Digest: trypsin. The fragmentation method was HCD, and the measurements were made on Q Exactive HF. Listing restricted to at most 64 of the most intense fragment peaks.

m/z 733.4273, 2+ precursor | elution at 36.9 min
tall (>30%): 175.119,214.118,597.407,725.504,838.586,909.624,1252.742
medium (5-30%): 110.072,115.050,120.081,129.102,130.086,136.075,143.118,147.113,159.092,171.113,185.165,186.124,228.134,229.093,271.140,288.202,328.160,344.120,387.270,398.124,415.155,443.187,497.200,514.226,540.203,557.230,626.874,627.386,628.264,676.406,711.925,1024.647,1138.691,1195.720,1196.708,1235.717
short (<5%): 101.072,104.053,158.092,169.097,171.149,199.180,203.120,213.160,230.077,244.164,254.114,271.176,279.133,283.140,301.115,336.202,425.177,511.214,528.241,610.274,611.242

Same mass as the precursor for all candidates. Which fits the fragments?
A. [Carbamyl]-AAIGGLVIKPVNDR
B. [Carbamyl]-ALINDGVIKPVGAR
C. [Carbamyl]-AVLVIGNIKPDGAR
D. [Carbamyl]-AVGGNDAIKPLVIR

[Carbamyl]-AVGGNDAIKPLVIR, listed as D. Matched b and y ions by option: 3 for A, 5 for B, 6 for C and 19 for D.

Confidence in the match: probable
Explained peaks: y5 597.407, y6 725.504, y7 838.586, b2 214.118, y1 175.119, y8 909.624, y12 1252.742, int(GGND) 344.120, b3 271.140, b1 115.050, y9 1024.647, y2 288.202, y12++ 626.874, b4 328.160, y11 1195.720, y13++ 676.406, y12-NH3 1235.717, y10 1138.691, a2 186.124, b6 557.230, int(LV-CO) 185.165, int(GGN) 229.093, b7 628.264, b6-NH3 540.203, y3 387.270, int(LV) 213.160, b7-NH3 611.242, y2-NH3 271.176, int(NDA) 301.115, b5-NH3 425.177, int(ND) 230.077, y1-NH3 158.092